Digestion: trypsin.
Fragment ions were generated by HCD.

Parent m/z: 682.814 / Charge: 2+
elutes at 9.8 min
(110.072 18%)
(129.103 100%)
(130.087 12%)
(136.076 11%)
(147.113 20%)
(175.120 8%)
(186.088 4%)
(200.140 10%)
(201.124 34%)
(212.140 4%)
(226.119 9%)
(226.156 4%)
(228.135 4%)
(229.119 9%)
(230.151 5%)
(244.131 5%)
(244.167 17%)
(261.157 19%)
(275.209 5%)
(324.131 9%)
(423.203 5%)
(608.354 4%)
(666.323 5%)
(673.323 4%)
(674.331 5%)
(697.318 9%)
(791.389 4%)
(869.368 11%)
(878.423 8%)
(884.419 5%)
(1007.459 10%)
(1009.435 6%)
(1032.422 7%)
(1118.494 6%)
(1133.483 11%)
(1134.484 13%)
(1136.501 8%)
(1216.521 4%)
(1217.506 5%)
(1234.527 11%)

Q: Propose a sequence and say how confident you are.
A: DIEESSADNEKK
Assignment confidence: near certain, 99%

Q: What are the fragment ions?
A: 147.113 y1 | 275.209 y2 | 791.389 y7 | 878.423 y8 | 1007.459 y9 | 1136.501 y10 | 229.119 b2 | 129.103 y1-H2O | 130.087 y1-NH3 | 1118.494 y10-H2O | 201.124 a2